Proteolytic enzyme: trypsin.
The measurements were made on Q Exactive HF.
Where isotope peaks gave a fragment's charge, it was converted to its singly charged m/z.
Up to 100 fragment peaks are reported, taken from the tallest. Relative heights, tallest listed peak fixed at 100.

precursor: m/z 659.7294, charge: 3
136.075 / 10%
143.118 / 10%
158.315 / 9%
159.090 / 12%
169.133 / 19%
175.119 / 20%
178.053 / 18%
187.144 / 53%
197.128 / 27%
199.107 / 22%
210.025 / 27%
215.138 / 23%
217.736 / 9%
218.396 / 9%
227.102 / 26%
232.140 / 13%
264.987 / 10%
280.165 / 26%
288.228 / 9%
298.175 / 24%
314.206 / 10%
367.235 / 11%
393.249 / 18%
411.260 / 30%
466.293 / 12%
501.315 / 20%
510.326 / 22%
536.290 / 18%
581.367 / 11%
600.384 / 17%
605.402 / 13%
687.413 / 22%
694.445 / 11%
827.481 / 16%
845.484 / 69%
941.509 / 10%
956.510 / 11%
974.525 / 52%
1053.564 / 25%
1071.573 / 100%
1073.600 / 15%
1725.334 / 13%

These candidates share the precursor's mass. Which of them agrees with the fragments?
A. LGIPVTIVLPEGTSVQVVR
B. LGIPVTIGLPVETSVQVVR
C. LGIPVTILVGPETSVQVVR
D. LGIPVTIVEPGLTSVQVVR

A fits best. The counts of b and y ions that match are 10 for A, 6 for B, 8 for C and 6 for D.

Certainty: 99%
Matched peaks:
  143.118 a2
  169.133 internal PV-CO
  175.119 y1
  187.144 internal TI-CO
  197.128 internal PV
  199.107 internal PE-CO
  215.138 internal TI
  227.102 internal PE
  280.165 internal PVT-H2O
  298.175 internal PVT
  314.206 internal VTI
  367.235 internal GIPV
  411.260 internal IPVT
  501.315 y4
  510.326 internal PVTIV
  536.290 y10^2
  581.367 b6
  600.384 y5
  687.413 y6
  694.445 b7
  827.481 y8-H2O
  845.484 y8
  956.510 y9-H2O
  974.525 y9
  1053.564 y10-H2O
  1071.573 y10